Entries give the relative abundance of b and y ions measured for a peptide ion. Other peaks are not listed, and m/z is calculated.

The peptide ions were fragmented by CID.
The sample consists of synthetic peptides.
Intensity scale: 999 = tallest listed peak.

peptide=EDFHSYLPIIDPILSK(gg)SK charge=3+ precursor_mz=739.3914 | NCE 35
234.145/20 = y2
308.622/10 = b5++
395.245/10 = y6++
443.771/869 = y7++
446.695/10 = b7++
476.283/150 = y3
495.222/450 = b8++
501.285/320 = y8++
529.204/70 = b4
551.764/330 = b9++
557.827/120 = y9++
563.315/579 = y4
608.306/150 = b10++
616.236/20 = b5
662.895/410 = y11++
665.819/250 = b11++
676.399/589 = y5
714.346/100 = b12++
719.437/40 = y12++
770.888/160 = b13++
779.299/50 = b6
789.483/170 = y6
800.969/20 = y13++
827.430/50 = b14++
844.485/30 = y14++
870.946/70 = b15++
886.536/999 = y7
892.384/559 = b7
913.015/30 = y15++
989.436/20 = b8
992.015/60 = b16++
1001.563/559 = y8
1035.531/40 = b17++
1102.520/380 = b9
1114.647/160 = y9
1215.604/200 = b10
1227.731/10 = y10
1324.783/10 = y11
1330.631/250 = b11

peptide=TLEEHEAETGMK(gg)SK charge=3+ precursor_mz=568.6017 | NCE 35
215.139/150 = b2
234.145/50 = y2
304.165/40 = y4++
332.676/20 = y5++
344.182/20 = b3
383.200/220 = y6++
405.685/30 = b7++
447.721/40 = y7++
470.206/100 = b8++
473.224/20 = b4
476.283/260 = y3
483.240/20 = y8++
520.730/110 = b9++
547.761/80 = y9++
549.241/340 = b10++
607.323/160 = y4
610.283/20 = b5
614.761/30 = b11++
616.290/50 = y10++
664.345/280 = y5
680.812/50 = y11++
739.326/50 = b6
745.333/999 = y12++
765.392/200 = y6
779.346/140 = b13++
801.875/40 = y13++
810.363/60 = b7
894.435/30 = y7
939.405/100 = b8
965.472/10 = y8
1040.453/20 = b9
1097.475/40 = b10
1228.515/10 = b11

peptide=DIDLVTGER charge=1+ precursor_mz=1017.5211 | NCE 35
344.145/50 = b3
361.183/10 = y3
457.229/30 = b4
462.231/10 = y4
556.298/10 = b5
561.299/20 = y5
657.345/40 = b6
674.383/999 = y6
789.410/50 = y7
902.494/599 = y8

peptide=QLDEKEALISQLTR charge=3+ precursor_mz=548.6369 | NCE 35
175.119/60 = y1
242.150/40 = b2
259.158/30 = y4++
276.167/230 = y2
302.674/250 = y5++
359.216/220 = y6++
389.251/340 = y3
407.701/20 = b7++
415.758/60 = y7++
451.277/40 = y8++
464.243/160 = b8++
486.219/50 = b4
515.798/40 = y9++
517.309/440 = y4
520.785/599 = b9++
564.301/40 = b10++
579.846/40 = y10++
604.341/999 = y5
614.314/20 = b5
628.330/50 = b11++
644.367/90 = y11++
684.872/200 = b12++
701.880/170 = y12++
717.425/330 = y6
735.396/120 = b13++
743.357/10 = b6
758.422/40 = y13++
814.394/80 = b7
830.509/50 = y7
901.547/20 = y8
927.478/120 = b8
1040.562/30 = b9

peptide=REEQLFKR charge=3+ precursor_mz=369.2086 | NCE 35
175.119/823 = y1
225.645/147 = y3++
272.130/88 = b4++
282.187/176 = y4++
286.151/264 = b2
303.214/411 = y2
328.672/118 = b5++
346.216/823 = y5++
402.206/59 = b6++
410.737/176 = y6++
415.194/588 = b3
450.282/999 = y3
466.253/147 = b7++
475.259/323 = y7++
543.252/646 = b4
563.366/235 = y4
656.336/147 = b5

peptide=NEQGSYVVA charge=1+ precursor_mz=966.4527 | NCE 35
372.151/25 = b3
429.173/25 = b4
516.205/50 = b5
595.309/12 = y6
679.268/225 = b6
723.367/137 = y7
778.337/799 = b7
877.405/999 = b8

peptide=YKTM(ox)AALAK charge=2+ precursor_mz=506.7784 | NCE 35
147.113/20 = y1
218.150/40 = y2
292.166/330 = b2
331.234/40 = y3
341.665/20 = b6++
393.213/70 = b3
398.207/20 = b7++
402.271/40 = y4
425.247/190 = y8++
433.726/20 = b8++
473.308/80 = y5
540.249/10 = b4
611.286/20 = b5
620.344/140 = y6
682.323/30 = b6
721.391/999 = y7
795.407/60 = b7
849.486/40 = y8
866.444/120 = b8

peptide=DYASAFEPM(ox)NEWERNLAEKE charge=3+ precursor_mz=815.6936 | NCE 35
276.155/30 = y2
279.098/120 = b2
295.163/20 = y5++
350.135/90 = b3
405.198/30 = y3
430.235/30 = y7++
437.167/60 = b4
476.235/30 = y4
494.757/40 = y8++
508.204/140 = b5
587.796/80 = y9++
589.319/50 = y5
652.318/90 = y10++
655.272/140 = b6
703.362/80 = y6
709.339/40 = y11++
782.857/120 = y12++
784.315/260 = b7
831.383/410 = y13++
859.463/40 = y7
871.859/30 = b14++
881.368/50 = b8
895.904/559 = y14++
928.881/80 = b15++
969.439/739 = y15++
985.423/50 = b16++
988.506/70 = y8
1004.957/599 = y16++
1020.941/60 = b17++
1028.403/110 = b9
1048.473/999 = y17++
1083.992/649 = y18++
1085.463/220 = b18++
1142.446/30 = b10
1149.510/180 = b19++
1165.523/40 = y19++
1174.585/40 = y9
1271.489/30 = b11
1303.628/20 = y10

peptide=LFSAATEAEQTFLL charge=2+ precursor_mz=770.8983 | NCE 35
245.186/185 = y2
261.160/74 = b2
392.254/74 = y3
490.266/148 = b5
493.302/148 = y4
591.314/148 = b6
621.361/296 = y5
720.356/333 = b7
750.403/259 = y6
791.393/111 = b8
821.440/333 = y7
920.436/333 = b9
950.483/222 = y8
1048.495/259 = b10
1051.531/185 = y9
1122.568/74 = y10
1149.542/296 = b11
1193.605/74 = y11
1296.611/999 = b12
1409.695/37 = b13

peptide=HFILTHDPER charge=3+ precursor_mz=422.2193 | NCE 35
175.119/90 = y1
199.613/20 = b3++
201.111/20 = y3++
258.624/20 = y4++
285.135/190 = b2
304.162/10 = y2
306.679/10 = b5++
327.154/240 = y5++
375.208/200 = b6++
377.678/110 = y6++
398.219/70 = b3
401.214/999 = y3
432.722/599 = b7++
434.220/70 = y7++
481.248/40 = b8++
490.762/260 = y8++
511.303/90 = b4
516.241/340 = y4
545.769/120 = b9++
564.296/380 = y9++
612.350/130 = b5
653.300/70 = y5
754.348/50 = y6
867.432/20 = y7

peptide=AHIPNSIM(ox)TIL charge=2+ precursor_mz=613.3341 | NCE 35
209.103/13 = b2
245.186/26 = y2
322.187/39 = b3
346.234/13 = y3
491.245/184 = b9++
493.269/79 = y4
547.787/999 = b10++
577.816/26 = y10++
733.399/105 = b7
880.435/79 = b8
904.481/39 = y8
981.482/79 = b9
1094.566/26 = b10

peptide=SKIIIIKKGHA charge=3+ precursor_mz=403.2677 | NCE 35
216.134/130 = b2
227.114/80 = y2
270.666/30 = y5++
284.135/40 = y3
327.208/60 = y6++
329.218/50 = b3
383.750/230 = y7++
412.230/70 = y4
440.292/260 = y8++
442.302/60 = b4
462.834/30 = b8++
496.834/999 = y9++
540.325/140 = y5
555.386/80 = b5
559.874/120 = b10++
560.882/80 = y10++
653.409/90 = y6
668.471/40 = b6
766.493/90 = y7

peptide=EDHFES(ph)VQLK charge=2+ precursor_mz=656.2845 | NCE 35
245.077/50 = b2
260.197/130 = y2
327.665/90 = y5++
329.627/50 = b5++
382.136/120 = b3
388.255/220 = y3
392.186/30 = y6++
413.126/250 = b6++
462.660/60 = b7++
465.720/90 = y7++
487.324/350 = y4
526.690/140 = b8++
529.204/380 = b4
534.250/999 = y8++
583.232/220 = b9++
591.763/390 = y9++
783.365/160 = y6
825.245/40 = b6
924.313/50 = b7
930.433/220 = y7
1052.372/50 = b8
1067.492/60 = y8
1165.456/120 = b9

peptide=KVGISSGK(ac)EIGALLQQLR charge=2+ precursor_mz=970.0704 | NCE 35
288.203/10 = y2
398.276/70 = b4
416.262/80 = y3
485.308/30 = b5
544.320/210 = y4
572.340/30 = b6
629.362/30 = b7
655.893/10 = y11++
657.404/280 = y5
684.404/10 = y12++
727.920/10 = y13++
762.443/20 = b15++
770.488/260 = y6
771.436/70 = y14++
799.467/120 = b8
826.473/10 = b16++
827.978/20 = y15++
841.525/210 = y7
856.489/50 = y16++
883.015/30 = b17++
898.547/999 = y8
906.023/100 = y17++
928.510/230 = b9
1011.631/549 = y9
1041.594/390 = b10
1098.615/80 = b11
1140.674/480 = y10
1169.652/120 = b12
1282.737/160 = b13
1310.779/150 = y11
1367.801/340 = y12
1395.821/160 = b14
1454.833/360 = y13
1523.879/130 = b15
1541.865/589 = y14
1651.938/40 = b16
1654.949/50 = y15
1711.970/120 = y16
1765.022/90 = b17
1811.039/40 = y17